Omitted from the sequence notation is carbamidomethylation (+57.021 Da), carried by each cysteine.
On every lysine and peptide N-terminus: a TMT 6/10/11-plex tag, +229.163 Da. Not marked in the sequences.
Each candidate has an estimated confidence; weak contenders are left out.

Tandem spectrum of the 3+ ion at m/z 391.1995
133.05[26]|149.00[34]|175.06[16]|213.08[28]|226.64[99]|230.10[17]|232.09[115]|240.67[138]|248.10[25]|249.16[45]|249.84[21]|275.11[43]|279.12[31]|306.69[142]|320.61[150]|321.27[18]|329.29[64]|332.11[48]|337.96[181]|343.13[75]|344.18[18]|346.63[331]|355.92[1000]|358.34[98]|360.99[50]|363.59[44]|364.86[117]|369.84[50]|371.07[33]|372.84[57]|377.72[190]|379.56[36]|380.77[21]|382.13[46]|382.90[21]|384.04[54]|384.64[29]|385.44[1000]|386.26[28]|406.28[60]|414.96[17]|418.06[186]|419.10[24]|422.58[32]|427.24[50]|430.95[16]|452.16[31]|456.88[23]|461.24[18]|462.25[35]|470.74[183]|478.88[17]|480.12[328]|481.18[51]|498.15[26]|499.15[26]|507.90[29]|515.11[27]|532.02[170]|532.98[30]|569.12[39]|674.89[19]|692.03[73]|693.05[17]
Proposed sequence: LHCNGEGR, near certain
Mods: only the fixed ones
Chemical formula: C44[13C]4H79N16[15N]O15S
Theoretical neutral mass: 1170.5767 Da
Error: -0.0 ppm
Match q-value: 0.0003
Observed mass: 1170.577 Da
Annotation: 232.09 is y2, 240.67 is b2^2, 320.61 is b3^2, 337.96 is y6-17^2 or y6-18^2, 346.63 is y6^2, 360.99 is y3, 377.72 is b4^2, 385.44 is prec-18^3, 418.06 is y4, 419.10 is y4 13C, 452.16 is a2, 470.74 is b6^2, 480.12 is b2, 481.18 is b2 13C, 532.02 is y5, 532.98 is y5 13C, 692.03 is y6, 693.05 is y6 13C

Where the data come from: The sample was prepared from Mus musculus. Proteolysis: trypsin. Note that fragmentation was by CID. Fragment tolerance: 0.5 m/z.